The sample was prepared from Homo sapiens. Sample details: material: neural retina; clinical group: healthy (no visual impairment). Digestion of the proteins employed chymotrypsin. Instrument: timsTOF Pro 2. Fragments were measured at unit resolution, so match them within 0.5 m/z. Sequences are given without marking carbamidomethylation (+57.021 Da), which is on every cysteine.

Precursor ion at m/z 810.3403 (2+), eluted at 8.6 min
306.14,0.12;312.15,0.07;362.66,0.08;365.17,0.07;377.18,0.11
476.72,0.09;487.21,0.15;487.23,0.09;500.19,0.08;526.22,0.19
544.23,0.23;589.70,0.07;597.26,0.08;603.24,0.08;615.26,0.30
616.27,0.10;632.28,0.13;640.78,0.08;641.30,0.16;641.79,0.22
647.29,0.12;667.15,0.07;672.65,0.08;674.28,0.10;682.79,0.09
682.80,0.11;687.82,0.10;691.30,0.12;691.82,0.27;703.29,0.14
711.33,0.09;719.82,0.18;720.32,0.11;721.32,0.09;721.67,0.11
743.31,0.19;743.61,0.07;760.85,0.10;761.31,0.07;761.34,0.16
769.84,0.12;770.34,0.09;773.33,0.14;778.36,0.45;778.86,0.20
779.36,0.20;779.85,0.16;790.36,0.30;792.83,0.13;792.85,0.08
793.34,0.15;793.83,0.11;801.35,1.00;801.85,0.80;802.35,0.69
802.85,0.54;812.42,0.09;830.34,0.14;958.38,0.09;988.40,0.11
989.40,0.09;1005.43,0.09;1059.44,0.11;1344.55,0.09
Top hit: QM(ox)GSNKGASQAGM(ox)TGY
Posterior probability: 99%
PTMs: oxidation on M2 and oxidation on M13; Formula: C63H102N20O26S2; Bond coverage: 9 of 15; Organism: Homo sapiens; Measured neutral mass: 1618.666 Da; Stretches of unproven order: Q1-M2, G3-K6, G7-A8, T14-G15
Ions assigned: 487.21 -> y4; 544.23 -> y5; 615.26 -> y6; 743.31 -> y7; 830.34 -> y8; 958.38 -> y10; 1344.55 -> y14; 672.65 -> y14(2+); 790.36 -> b8; 1005.43 -> b10; 640.78 -> b13(2+); 719.82 -> b15(2+); 526.22 -> y5-H2O; 597.26 -> y6-H2O; 773.33 -> b8-NH3; 988.40 -> b10-NH3; 1059.44 -> b11-NH3; 691.30 -> a7; 801.35 -> prec-H2O(2+); 616.27 -> y6 13C